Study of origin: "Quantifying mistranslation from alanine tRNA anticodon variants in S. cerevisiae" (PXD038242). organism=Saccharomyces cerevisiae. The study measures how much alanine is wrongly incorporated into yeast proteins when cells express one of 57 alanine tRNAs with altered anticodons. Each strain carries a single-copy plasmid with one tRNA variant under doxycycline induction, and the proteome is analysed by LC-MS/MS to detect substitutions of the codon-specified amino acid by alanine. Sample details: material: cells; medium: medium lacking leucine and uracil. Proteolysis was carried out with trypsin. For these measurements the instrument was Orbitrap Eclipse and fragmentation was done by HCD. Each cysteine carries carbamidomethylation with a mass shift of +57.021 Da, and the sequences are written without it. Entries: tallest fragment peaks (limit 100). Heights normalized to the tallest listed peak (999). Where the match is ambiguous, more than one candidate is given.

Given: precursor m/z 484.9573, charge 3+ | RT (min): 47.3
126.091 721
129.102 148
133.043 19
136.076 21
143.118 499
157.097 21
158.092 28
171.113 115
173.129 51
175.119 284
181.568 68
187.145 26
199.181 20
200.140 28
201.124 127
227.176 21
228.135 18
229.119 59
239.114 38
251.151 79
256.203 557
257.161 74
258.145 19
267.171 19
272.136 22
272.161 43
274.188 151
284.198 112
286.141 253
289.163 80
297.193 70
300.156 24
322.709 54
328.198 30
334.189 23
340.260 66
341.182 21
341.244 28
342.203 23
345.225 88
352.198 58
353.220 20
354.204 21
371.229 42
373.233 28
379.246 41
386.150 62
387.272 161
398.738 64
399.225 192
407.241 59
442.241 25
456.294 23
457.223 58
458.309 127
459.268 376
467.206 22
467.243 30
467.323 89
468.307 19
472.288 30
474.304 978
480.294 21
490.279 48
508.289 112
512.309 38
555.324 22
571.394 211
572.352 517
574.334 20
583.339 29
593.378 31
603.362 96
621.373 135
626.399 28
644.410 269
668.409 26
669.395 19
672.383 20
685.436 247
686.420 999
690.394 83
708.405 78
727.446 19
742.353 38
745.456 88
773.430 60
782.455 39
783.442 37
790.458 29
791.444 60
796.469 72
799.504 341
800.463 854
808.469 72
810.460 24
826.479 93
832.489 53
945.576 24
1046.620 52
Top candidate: GVLHTLSTK[+42.0106]SIVR
Posterior probability: 99%
Chemical formula: C64H113N19O19
Calculated monoisotopic mass: 1451.8460 Da
Cleavages seen: 10 of 12
Source protein: Nucleoporin NUP157 (NUP157, P40064)
Taxon: Saccharomyces cerevisiae
Explained peaks: 474.304 (y4); 126.091 (imm K(ac)-NH3); 143.118 (imm K(ac)); 175.119 (y1); 644.410 (y5); 387.272 (y3); 274.188 (y2); 129.102 (a2); 621.373 (b6); 508.289 (b5); 603.362 (b6-H2O); 745.456 (y6); 690.394 (b7-H2O); 708.405 (b7); 257.161 (y2-NH3); 791.444 (b8-H2O); 407.241 (b4); 352.198 (int LHT); 322.709 (y5 2+); 832.489 (y7); 1046.620 (y9); 490.279 (b9 2+); 371.229 (int K[+42.0106]SI); 379.246 (a4); 593.378 (a6); 583.339 (y10-H2O 2+); 626.399 (y5-H2O); 158.092 (y1-NH3); 373.233 (y6 2+); 945.576 (y8); 456.294 (y4-H2O); 334.189 (int LHT-H2O); 157.097 (b2); 480.294 (a5); 353.220 (int K[+42.0106]SI-H2O); 727.446 (y6-H2O)